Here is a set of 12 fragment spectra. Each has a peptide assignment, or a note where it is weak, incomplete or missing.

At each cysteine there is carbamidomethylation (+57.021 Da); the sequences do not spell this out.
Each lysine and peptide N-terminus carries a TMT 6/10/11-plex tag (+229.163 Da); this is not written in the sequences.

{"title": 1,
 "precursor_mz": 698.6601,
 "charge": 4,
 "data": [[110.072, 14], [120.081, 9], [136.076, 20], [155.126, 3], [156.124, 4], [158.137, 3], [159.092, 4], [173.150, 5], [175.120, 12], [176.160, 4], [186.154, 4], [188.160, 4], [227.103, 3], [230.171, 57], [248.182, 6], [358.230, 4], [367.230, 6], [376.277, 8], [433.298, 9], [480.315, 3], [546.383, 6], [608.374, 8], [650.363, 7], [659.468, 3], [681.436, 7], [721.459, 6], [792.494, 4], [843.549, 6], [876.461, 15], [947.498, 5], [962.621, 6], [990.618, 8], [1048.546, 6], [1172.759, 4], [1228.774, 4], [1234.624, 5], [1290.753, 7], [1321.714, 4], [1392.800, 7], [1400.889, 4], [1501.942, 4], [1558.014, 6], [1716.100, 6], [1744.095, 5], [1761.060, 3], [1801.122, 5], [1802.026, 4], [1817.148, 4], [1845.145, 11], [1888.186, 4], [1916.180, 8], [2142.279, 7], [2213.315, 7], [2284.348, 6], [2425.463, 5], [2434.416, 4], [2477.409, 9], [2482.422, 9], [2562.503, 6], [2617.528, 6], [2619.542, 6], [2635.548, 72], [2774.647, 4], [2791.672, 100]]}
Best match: QGAKFPIKWTAPEAALYGR
Estimated confidence: 99%
Calculated monoisotopic mass: 2790.6153 Da
Error: -1.4 ppm
Assigned peaks:
m/z 120.081: imm. F
m/z 136.076: imm. Y
m/z 159.092: imm. W
m/z 175.120: y_1+
m/z 230.171: intact tag
m/z 358.230: b_1+
m/z 650.363: y_6+
m/z 843.549: b_4+
m/z 876.461: y_8+
m/z 947.498: y_9+
m/z 962.621: a_5+
m/z 990.618: b_5+
m/z 1048.546: y_10+
m/z 1234.624: y_11+
m/z 1558.014: b_8+
m/z 1716.100: a_9+
m/z 1744.095: b_9+
m/z 1802.026: y_14+
m/z 1817.148: a_10+
m/z 1845.145: b_10+
m/z 1888.186: a_11+
m/z 1916.180: b_11+
m/z 2142.279: b_13+
m/z 2213.315: b_14+
m/z 2284.348: b_15+
m/z 2434.416: y_18+
m/z 2617.528: b_18+

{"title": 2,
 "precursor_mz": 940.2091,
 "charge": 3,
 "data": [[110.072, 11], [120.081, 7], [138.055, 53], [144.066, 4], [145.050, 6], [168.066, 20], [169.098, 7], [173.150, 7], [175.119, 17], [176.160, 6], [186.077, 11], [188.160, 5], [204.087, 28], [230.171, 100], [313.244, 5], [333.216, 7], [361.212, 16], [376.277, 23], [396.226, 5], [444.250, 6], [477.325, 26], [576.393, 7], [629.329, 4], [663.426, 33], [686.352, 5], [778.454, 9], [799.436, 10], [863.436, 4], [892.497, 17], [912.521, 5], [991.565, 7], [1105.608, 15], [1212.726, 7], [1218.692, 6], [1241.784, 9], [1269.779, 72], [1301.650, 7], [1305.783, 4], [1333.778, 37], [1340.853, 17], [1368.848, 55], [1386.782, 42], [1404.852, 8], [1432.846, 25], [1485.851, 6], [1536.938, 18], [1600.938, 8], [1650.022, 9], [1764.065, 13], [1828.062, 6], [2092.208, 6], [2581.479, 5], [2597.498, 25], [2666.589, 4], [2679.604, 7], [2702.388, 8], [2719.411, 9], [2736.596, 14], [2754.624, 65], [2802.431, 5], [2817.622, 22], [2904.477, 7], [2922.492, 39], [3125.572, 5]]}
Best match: MM(ox)ANGILKVPAINVNDSVTK
Estimated confidence: 95%
Calculated monoisotopic mass: 2817.6065 Da
Error: -0.4 ppm
Assigned peaks:
m/z 230.171: intact tag
m/z 333.216: a_1+
m/z 361.212: b_1+
m/z 376.277: y_1+
m/z 396.226: int(PAIN)
m/z 444.250: b_2-CH4SO+
m/z 477.325: y_2+
m/z 576.393: y_3+
m/z 629.329: b_4-CH4SO+
m/z 663.426: y_4+
m/z 686.352: b_5-CH4SO+
m/z 778.454: y_5+
m/z 799.436: b_6-CH4SO+
m/z 863.436: b_6+
m/z 892.497: y_6+
m/z 912.521: b_7-CH4SO+
m/z 991.565: y_7+
m/z 1105.608: y_8+
m/z 1218.692: y_9+
m/z 1269.779: b_8-CH4SO+
m/z 1305.783: a_8+
m/z 1333.778: b_8+
m/z 1368.848: b_9-CH4SO+
m/z 1386.782: y_11+
m/z 1404.852: a_9+
m/z 1432.846: b_9+
m/z 1485.851: y_12+
m/z 1536.938: b_11-CH4SO+
m/z 1600.938: b_11+
m/z 1650.022: b_12-CH4SO+
m/z 1764.065: b_13-CH4SO+
m/z 1828.062: b_13+
m/z 2092.208: b_16-CH4SO+

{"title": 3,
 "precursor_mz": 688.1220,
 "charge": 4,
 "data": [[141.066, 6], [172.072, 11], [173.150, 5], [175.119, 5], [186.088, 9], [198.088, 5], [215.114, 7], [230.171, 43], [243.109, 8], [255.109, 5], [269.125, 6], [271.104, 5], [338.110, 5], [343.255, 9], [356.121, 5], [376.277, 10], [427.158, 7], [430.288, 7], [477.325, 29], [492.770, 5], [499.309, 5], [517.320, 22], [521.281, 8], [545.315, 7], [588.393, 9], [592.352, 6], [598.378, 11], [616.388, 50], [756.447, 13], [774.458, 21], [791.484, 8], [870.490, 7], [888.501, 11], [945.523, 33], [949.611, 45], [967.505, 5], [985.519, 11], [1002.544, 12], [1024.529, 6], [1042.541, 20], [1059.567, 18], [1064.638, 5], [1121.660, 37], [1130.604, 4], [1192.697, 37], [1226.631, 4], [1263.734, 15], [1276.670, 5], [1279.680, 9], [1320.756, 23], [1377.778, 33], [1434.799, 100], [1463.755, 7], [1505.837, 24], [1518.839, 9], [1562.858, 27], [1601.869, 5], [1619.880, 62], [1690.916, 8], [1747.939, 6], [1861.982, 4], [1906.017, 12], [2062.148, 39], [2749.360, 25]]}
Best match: LSSVASNGGGAGGAGGGAAGDKDTK
Estimated confidence: 99%
Calculated monoisotopic mass: 2748.4611 Da
Error: -0.8 ppm
Assigned peaks:
m/z 172.072: int(NG)
m/z 186.088: int(GGA)
m/z 230.171: intact tag
m/z 243.109: int(GGGA)
m/z 343.255: b_1+
m/z 376.277: y_1+
m/z 430.288: b_2+
m/z 477.325: y_2+
m/z 499.309: b_3-H2O+
m/z 517.320: b_3+
m/z 588.393: a_4+
m/z 592.352: y_3+
m/z 598.378: b_4-H2O+
m/z 616.388: b_4+
m/z 756.447: b_6-H2O+
m/z 774.458: b_6+
m/z 870.490: b_7-H2O+
m/z 888.501: b_7+
m/z 945.523: b_8+
m/z 949.611: y_4+
m/z 985.519: b_9-NH3+
m/z 1002.544: b_9+
m/z 1042.541: b_10-NH3+
m/z 1059.567: b_10+
m/z 1064.638: y_5+
m/z 1121.660: y_6+
m/z 1130.604: b_11+
m/z 1192.697: y_7+
m/z 1226.631: b_13-H2O+
m/z 1263.734: y_8+
m/z 1320.756: y_9+
m/z 1377.778: y_10+
m/z 1434.799: y_11+
m/z 1505.837: y_12+
m/z 1562.858: y_13+
m/z 1601.869: y_14-H2O+
m/z 1619.880: y_14+
m/z 1690.916: y_15+
m/z 1747.939: y_16+
m/z 1861.982: y_18+

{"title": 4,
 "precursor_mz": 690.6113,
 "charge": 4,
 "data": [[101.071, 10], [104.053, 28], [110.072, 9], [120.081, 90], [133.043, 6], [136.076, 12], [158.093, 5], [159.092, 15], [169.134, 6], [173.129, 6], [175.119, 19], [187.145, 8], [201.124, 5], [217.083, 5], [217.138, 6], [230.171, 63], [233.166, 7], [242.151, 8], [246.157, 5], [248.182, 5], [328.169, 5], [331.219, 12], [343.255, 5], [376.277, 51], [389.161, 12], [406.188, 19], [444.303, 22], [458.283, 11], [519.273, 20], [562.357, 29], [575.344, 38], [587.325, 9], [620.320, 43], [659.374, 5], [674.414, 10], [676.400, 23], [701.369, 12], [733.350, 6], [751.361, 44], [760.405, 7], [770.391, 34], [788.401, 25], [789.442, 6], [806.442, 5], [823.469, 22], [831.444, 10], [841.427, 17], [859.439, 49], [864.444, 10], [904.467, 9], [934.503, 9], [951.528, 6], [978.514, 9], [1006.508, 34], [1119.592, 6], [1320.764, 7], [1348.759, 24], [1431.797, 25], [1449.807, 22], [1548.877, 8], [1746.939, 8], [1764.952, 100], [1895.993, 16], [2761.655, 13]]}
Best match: TIMVDDSKTVTDMLMTICAR
Estimated confidence: 99%
Calculated monoisotopic mass: 2758.4143 Da
Error: +0.6 ppm
Assigned peaks:
m/z 104.053: imm. M
m/z 133.043: imm. C(cam)
m/z 158.093: y_1-NH3+
m/z 173.129: int(TV-CO)
m/z 175.119: y_1+
m/z 201.124: int(TV)
m/z 217.083: int(TD)
m/z 230.171: intact tag
m/z 246.157: y_2+
m/z 331.219: b_1+
m/z 389.161: y_3-NH3+
m/z 406.188: y_3+
m/z 444.303: b_2+
m/z 519.273: y_4+
m/z 575.344: b_3+
m/z 620.320: y_5+
m/z 674.414: b_4+
m/z 733.350: y_6-H2O+
m/z 751.361: y_6+
m/z 789.442: b_5+
m/z 864.444: y_7+
m/z 904.467: b_6+
m/z 1320.764: a_8+
m/z 1348.759: b_8+
m/z 1431.797: b_9-H2O+
m/z 1449.807: b_9+
m/z 1548.877: b_10+
m/z 1746.939: b_12-H2O+
m/z 1764.952: b_12+
m/z 1895.993: b_13+

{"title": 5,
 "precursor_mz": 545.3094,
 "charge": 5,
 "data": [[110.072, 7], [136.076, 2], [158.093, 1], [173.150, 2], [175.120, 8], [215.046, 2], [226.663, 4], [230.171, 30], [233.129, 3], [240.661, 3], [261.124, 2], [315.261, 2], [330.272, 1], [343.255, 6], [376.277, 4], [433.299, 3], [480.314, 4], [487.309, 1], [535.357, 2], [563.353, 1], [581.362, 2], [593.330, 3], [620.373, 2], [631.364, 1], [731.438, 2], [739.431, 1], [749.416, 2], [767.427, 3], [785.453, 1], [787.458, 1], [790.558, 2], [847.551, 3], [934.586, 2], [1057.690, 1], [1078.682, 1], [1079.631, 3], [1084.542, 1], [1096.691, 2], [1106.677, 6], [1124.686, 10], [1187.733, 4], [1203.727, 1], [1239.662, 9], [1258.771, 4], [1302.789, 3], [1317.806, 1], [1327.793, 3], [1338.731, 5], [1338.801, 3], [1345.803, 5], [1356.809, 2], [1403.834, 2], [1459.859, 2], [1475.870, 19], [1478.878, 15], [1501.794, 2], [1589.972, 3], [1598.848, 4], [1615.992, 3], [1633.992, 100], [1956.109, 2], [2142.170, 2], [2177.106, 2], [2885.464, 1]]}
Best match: IHTGEKPYVCKECGK
Estimated confidence: 98%
Calculated monoisotopic mass: 2721.5118 Da
Error: -0.4 ppm
Assigned peaks:
m/z 110.072: imm. H
m/z 136.076: imm. Y
m/z 230.171: intact tag
m/z 240.661: b_2++
m/z 315.261: a_1+
m/z 343.255: b_1+
m/z 376.277: y_1+
m/z 433.299: y_2+
m/z 480.314: b_2+
m/z 563.353: b_3-H2O+
m/z 581.362: b_3+
m/z 593.330: y_3+
m/z 620.373: b_4-H2O+
m/z 739.431: a_5+
m/z 749.416: b_5-H2O+
m/z 767.427: b_5+
m/z 1079.631: y_5+
m/z 1096.691: a_6+
m/z 1106.677: b_6-H2O+
m/z 1124.686: b_6+
m/z 1203.727: b_7-H2O+
m/z 1239.662: y_6+
m/z 1338.731: y_7+
m/z 1501.794: y_8+
m/z 1598.848: y_9+
m/z 1956.109: y_10+
m/z 2142.170: y_12+

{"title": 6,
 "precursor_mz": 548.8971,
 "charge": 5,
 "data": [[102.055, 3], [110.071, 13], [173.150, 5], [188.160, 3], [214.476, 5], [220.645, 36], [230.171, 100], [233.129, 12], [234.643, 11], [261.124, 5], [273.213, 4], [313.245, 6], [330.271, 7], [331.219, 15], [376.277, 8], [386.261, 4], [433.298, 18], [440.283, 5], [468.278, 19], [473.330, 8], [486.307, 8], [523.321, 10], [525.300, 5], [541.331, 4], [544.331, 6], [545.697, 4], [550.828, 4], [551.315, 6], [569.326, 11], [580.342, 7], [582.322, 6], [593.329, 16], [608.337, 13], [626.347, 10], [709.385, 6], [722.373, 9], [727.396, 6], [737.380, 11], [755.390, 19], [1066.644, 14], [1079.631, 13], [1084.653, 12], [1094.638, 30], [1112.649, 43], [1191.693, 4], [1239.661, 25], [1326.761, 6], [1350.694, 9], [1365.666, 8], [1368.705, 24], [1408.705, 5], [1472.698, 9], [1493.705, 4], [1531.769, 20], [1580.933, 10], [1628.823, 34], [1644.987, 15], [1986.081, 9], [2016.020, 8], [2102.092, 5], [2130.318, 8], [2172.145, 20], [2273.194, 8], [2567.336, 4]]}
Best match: THTGEKPYECKECGK
Estimated confidence: 99%
Calculated monoisotopic mass: 2739.4495 Da
Error: -0.2 ppm
Assigned peaks:
m/z 102.055: imm. E
m/z 110.071: imm. H
m/z 230.171: intact tag
m/z 233.129: int(PY-CO)
m/z 234.643: b_2++
m/z 261.124: int(PY)
m/z 331.219: b_1+
m/z 376.277: y_1+
m/z 433.298: y_2+
m/z 440.283: a_2+
m/z 468.278: b_2+
m/z 541.331: a_3+
m/z 544.331: int(GEK)
m/z 551.315: b_3-H2O+
m/z 569.326: b_3+
m/z 593.329: y_3+
m/z 608.337: b_4-H2O+
m/z 626.347: b_4+
m/z 722.373: y_4+
m/z 727.396: a_5+
m/z 737.380: b_5-H2O+
m/z 755.390: b_5+
m/z 1079.631: y_5+
m/z 1084.653: a_6+
m/z 1094.638: b_6-H2O+
m/z 1112.649: b_6+
m/z 1191.693: b_7-H2O+
m/z 1239.661: y_6+
m/z 1350.694: y_7-H2O+
m/z 1368.705: y_7+
m/z 1531.769: y_8+
m/z 1628.823: y_9+
m/z 1986.081: y_10+
m/z 2172.145: y_12+
m/z 2273.194: y_13+

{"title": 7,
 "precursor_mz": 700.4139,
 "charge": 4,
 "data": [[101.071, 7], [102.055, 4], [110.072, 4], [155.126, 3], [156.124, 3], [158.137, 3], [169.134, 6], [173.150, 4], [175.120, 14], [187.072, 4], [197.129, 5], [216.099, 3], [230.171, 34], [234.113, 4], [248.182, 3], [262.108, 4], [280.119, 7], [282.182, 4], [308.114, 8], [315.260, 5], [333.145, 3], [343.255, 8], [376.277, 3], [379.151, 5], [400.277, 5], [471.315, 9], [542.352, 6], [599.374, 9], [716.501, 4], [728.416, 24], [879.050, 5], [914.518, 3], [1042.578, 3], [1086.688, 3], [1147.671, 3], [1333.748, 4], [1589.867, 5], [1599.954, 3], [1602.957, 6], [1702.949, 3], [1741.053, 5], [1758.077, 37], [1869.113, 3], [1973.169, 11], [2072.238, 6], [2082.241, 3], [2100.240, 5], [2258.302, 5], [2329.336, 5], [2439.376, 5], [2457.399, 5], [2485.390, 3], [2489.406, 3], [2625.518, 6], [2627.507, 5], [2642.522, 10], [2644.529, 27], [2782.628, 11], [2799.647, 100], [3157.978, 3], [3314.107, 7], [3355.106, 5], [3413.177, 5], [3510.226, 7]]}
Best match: IQAGEVSQPSKEQLEKLAR
Estimated confidence: 99%
Calculated monoisotopic mass: 2797.6270 Da
Error: -0.2 ppm
Assigned peaks:
m/z 101.071: imm. Q
m/z 102.055: imm. E
m/z 175.120: y_1+
m/z 230.171: intact tag
m/z 315.260: a_1+
m/z 343.255: b_1+
m/z 471.315: b_2+
m/z 542.352: b_3+
m/z 599.374: b_4+
m/z 716.501: y_4+
m/z 728.416: b_5+
m/z 914.518: b_7+
m/z 1042.578: b_8+
m/z 1086.688: y_7+
m/z 2439.376: y_18-NH3+

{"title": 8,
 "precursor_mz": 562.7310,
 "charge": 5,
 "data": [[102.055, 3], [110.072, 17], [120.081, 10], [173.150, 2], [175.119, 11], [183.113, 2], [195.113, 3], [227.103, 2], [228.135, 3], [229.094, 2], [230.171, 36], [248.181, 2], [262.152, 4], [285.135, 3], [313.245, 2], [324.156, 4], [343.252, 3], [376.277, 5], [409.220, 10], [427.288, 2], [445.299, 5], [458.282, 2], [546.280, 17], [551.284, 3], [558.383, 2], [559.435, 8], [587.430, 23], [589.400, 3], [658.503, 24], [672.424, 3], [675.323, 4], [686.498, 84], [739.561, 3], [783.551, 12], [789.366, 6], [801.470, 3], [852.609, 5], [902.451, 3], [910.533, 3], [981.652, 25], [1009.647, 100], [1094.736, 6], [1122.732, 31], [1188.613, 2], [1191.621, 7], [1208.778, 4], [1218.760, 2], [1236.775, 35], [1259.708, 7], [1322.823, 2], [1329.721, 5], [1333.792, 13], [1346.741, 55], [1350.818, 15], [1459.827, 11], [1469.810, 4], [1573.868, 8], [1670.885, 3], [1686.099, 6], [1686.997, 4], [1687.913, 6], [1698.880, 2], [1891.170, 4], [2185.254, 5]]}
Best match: KVPPELNNISKLNEHFSR
Estimated confidence: 99%
Calculated monoisotopic mass: 2808.6219 Da
Error: -1.2 ppm
Assigned peaks:
m/z 102.055: imm. E
m/z 110.072: imm. H
m/z 120.081: imm. F
m/z 175.119: y_1+
m/z 195.113: int(PP)
m/z 227.103: int(PE)
m/z 228.135: int(LN)
m/z 229.094: int(NN)
m/z 230.171: intact tag
m/z 262.152: y_2+
m/z 285.135: int(HF)
m/z 324.156: int(PPE)
m/z 409.220: y_3+
m/z 427.288: int(SK-H2O)
m/z 445.299: int(SK)
m/z 546.280: y_4+
m/z 551.284: int(PPELN)
m/z 558.383: int(ISK)
m/z 559.435: a_1+
m/z 587.430: b_1+
m/z 658.503: a_2+
m/z 672.424: int(NISK)
m/z 675.323: y_5+
m/z 686.498: b_2+
m/z 783.551: b_3+
m/z 789.366: y_6+
m/z 902.451: y_7+
m/z 981.652: a_5+
m/z 1009.647: b_5+
m/z 1094.736: a_6+
m/z 1122.732: b_6+
m/z 1208.778: a_7+
m/z 1218.760: b_7-H2O+
m/z 1236.775: b_7+
m/z 1259.708: y_8+
m/z 1322.823: a_8+
m/z 1329.721: y_9-NH3+
m/z 1333.792: b_8-NH3+
m/z 1346.741: y_9+
m/z 1350.818: b_8+
m/z 1459.827: y_10+
m/z 1573.868: y_11+
m/z 1670.885: y_12-NH3+
m/z 1687.913: y_12+
m/z 1891.170: b_11-NH3+

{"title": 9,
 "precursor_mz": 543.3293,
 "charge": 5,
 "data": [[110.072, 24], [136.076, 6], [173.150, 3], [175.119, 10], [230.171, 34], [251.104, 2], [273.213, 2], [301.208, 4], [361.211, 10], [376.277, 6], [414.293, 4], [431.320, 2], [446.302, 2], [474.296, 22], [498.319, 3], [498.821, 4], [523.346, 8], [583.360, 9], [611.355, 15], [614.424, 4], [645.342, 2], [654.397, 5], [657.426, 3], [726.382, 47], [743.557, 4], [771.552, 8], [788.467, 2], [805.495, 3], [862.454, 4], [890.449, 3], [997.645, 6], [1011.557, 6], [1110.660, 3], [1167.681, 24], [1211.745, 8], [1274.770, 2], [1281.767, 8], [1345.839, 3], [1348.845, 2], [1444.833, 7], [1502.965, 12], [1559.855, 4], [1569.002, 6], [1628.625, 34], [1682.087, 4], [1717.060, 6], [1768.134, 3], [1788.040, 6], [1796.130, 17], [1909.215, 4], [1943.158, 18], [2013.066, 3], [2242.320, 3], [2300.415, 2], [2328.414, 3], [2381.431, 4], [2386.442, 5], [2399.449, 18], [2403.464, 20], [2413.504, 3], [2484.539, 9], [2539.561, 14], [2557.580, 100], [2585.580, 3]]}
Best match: LAQQMENRPSVQAALKLK
Estimated confidence: 60%
Assigned peaks:
m/z 230.171: intact tag
m/z 376.277: y_1+
m/z 414.293: b_2+

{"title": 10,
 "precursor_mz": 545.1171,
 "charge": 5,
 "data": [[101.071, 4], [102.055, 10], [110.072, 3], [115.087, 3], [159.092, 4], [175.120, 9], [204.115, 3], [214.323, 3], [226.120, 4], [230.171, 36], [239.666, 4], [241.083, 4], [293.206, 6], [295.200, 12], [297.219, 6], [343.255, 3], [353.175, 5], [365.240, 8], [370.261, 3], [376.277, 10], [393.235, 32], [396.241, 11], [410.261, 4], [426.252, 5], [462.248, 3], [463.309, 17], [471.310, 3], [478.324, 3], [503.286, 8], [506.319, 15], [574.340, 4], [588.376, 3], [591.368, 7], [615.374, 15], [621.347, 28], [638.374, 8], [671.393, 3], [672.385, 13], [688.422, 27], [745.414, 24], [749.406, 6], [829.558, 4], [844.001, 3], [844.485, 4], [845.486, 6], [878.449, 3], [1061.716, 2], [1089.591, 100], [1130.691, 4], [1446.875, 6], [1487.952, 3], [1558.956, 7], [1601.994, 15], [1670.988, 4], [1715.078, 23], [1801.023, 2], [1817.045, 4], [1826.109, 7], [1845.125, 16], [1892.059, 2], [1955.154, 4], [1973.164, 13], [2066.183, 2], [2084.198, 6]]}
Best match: YIDQEELNKTKPIWTR
Estimated confidence: 99%
Calculated monoisotopic mass: 2720.5470 Da
Error: +0.8 ppm
Assigned peaks:
m/z 101.071: imm. Q
m/z 102.055: imm. E
m/z 159.092: imm. W
m/z 175.120: y_1+
m/z 230.171: intact tag
m/z 365.240: a_1+
m/z 393.235: b_1+
m/z 462.248: y_3+
m/z 478.324: a_2+
m/z 506.319: b_2+
m/z 615.374: y_11+++
m/z 621.347: b_3+
m/z 672.385: y_5+
m/z 749.406: b_4+
m/z 878.449: b_5+
m/z 1130.691: y_7+
m/z 1487.952: y_8+
m/z 1601.994: y_9+
m/z 1715.078: y_10+
m/z 1826.109: y_11-H2O+
m/z 1955.154: y_12-H2O+
m/z 1973.164: y_12+
m/z 2084.198: y_13-NH3+

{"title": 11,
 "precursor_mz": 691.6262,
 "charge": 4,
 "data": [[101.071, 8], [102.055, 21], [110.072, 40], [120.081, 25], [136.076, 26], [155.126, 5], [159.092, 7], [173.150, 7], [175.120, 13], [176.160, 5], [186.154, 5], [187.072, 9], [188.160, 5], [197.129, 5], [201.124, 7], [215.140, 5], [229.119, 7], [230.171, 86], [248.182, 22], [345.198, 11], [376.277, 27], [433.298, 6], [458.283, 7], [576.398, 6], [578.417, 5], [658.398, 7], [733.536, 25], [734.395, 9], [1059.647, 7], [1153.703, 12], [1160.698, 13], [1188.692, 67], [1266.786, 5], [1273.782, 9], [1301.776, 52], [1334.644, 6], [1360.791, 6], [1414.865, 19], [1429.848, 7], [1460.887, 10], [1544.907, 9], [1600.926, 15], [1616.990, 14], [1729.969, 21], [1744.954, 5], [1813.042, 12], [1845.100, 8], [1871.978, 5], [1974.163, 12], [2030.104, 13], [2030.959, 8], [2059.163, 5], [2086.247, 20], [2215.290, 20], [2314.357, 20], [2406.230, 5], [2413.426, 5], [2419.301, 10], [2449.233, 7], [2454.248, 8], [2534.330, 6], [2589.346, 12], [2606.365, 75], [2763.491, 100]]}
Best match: DLFEERGEEYLSAFDKK
Estimated confidence: 99%
Calculated monoisotopic mass: 2762.4735 Da
Error: +0.8 ppm
Assigned peaks:
m/z 102.055: imm. E
m/z 120.081: imm. F
m/z 136.076: imm. Y
m/z 230.171: intact tag
m/z 345.198: b_1+
m/z 376.277: y_1+
m/z 458.283: b_2+
m/z 733.536: y_2+
m/z 734.395: b_4+
m/z 1153.703: y_6+
m/z 1266.786: y_7+
m/z 1334.644: b_9+
m/z 1429.848: y_8+
m/z 1744.954: y_11+
m/z 2030.104: y_13+
m/z 2030.959: b_15+
m/z 2419.301: y_16+
m/z 2763.491: precursor+

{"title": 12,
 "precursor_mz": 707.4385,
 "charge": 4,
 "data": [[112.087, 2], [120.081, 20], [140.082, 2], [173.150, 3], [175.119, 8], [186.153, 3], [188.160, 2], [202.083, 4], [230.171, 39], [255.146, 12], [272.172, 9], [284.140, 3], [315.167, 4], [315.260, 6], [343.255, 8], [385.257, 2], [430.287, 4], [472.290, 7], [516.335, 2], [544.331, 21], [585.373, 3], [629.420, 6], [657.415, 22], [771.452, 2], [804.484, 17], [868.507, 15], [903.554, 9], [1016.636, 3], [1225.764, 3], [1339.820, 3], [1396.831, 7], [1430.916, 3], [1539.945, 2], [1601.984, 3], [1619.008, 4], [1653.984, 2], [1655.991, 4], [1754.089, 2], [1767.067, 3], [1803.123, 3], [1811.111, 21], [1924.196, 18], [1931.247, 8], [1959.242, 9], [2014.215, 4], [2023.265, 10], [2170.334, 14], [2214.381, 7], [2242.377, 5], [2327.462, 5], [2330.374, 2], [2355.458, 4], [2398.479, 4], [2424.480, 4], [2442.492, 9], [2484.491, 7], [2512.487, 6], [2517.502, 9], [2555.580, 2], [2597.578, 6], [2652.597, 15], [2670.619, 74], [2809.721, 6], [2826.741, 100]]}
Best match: LSNIFVIGKGNKPWISLPR
Estimated confidence: 99%
Calculated monoisotopic mass: 2825.7252 Da
Error: -0.1 ppm
Assigned peaks:
m/z 112.087: imm. R-NH3
m/z 120.081: imm. F
m/z 175.119: y_1+
m/z 202.083: int(SN)
m/z 230.171: intact tag
m/z 255.146: y_2-NH3+
m/z 272.172: y_2+
m/z 284.140: int(PW)
m/z 315.167: int(SNI)
m/z 315.260: a_1+
m/z 343.255: b_1+
m/z 385.257: y_3+
m/z 430.287: b_2+
m/z 472.290: y_4+
m/z 516.335: a_3+
m/z 544.331: b_3+
m/z 585.373: y_5+
m/z 629.420: a_4+
m/z 657.415: b_4+
m/z 771.452: y_6+
m/z 804.484: b_5+
m/z 868.507: y_7+
m/z 903.554: b_6+
m/z 1016.636: b_7+
m/z 1225.764: y_8+
m/z 1339.820: y_9+
m/z 1396.831: y_10+
m/z 1430.916: b_9+
m/z 1601.984: b_11+
m/z 1754.089: y_11+
m/z 1811.111: y_12+
m/z 1924.196: y_13+
m/z 1931.247: a_12+
m/z 1959.242: b_12+
m/z 2023.265: y_14+
m/z 2170.334: y_15+
m/z 2214.381: a_14+
m/z 2242.377: b_14+
m/z 2327.462: a_15+
m/z 2355.458: b_15+
m/z 2424.480: b_16-H2O+
m/z 2442.492: b_16+
m/z 2484.491: y_18+
m/z 2555.580: b_17+
m/z 2826.741: precursor+

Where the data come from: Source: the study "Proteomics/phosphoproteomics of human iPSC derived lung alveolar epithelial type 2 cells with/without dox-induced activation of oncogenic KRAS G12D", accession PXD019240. Taxon: Homo sapiens. Proteins were subjected to digestion with trypsin. The instrument was Q Exactive HF-X. Fragments with a clear isotope pattern were recalculated as singly charged ions.